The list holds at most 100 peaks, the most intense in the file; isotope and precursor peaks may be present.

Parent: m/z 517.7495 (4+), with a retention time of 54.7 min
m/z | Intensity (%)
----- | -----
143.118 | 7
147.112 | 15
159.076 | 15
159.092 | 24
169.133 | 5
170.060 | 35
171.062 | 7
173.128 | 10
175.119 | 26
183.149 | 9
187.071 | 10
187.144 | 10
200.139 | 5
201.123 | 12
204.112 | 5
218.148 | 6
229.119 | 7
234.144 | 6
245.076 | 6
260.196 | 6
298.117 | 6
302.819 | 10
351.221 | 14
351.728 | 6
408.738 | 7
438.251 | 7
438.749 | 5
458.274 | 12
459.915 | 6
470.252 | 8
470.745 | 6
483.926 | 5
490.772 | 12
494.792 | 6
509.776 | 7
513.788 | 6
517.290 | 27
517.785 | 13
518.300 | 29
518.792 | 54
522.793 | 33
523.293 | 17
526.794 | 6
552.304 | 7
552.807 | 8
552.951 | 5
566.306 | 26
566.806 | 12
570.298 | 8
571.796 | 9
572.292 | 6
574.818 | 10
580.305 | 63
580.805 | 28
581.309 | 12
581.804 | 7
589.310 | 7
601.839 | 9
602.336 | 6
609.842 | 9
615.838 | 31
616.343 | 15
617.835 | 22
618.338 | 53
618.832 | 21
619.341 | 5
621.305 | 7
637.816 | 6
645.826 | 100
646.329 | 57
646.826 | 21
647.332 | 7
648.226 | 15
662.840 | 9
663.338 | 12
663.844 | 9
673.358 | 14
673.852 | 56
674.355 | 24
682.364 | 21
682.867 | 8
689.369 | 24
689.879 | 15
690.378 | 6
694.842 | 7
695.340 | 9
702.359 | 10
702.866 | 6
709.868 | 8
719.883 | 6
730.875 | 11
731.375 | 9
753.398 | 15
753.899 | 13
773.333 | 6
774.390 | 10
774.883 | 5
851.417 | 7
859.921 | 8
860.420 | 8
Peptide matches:
#1 GEYGNSGIMDEVDELRKR (99%)
Formula: C85H138N26O32S; Calculated mass: 2066.9691 Da; Precursor mass error: -0.1 ppm; Bond coverage: 12 of 17; Protein match: Filamin A-interacting protein 1-like (Filip1l, Q6P6L0); Location: 359-376
Assigned peaks:
175.119 y1 +R
351.221 y5++
408.738 y6++ +D
458.274 y7++ +V
522.793 y8++ +E
580.305 y9++ +D
645.826 y10++ +M
702.359 y11++ +I
730.875 y12++ +G
774.390 y13++ +S
859.921 y15++ +GN
187.071 b2 +GE
513.788 y8-H2O++
571.796 y9-NH3++
851.417 y15-NH3++
648.226 b7-NH3
159.076 a2
523.293 y8++ M+1
572.292 y9-NH3++ M+1
580.805 y9++ M+1
581.309 y9++ M+2
646.329 y10++ M+1
646.826 y10++ M+2
647.332 y10++ M+3
702.866 y11++ M+1
731.375 y12++ M+1
860.420 y15++ M+1

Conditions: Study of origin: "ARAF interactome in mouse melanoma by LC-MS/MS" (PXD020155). Material from Mus musculus was analysed. Sample conditions: strain: NRAS-mutated mouse melanoma cells; material: cultured melanoma cells; medium: HAM F-12 with 10% fetal bovine serum; extract: anti-ARAF immunoprecipitation, on-bead tryptic digest. Proteins were subjected to digestion with trypsin. Fragmentation by HCD; spectra measured on Q Exactive HF-X.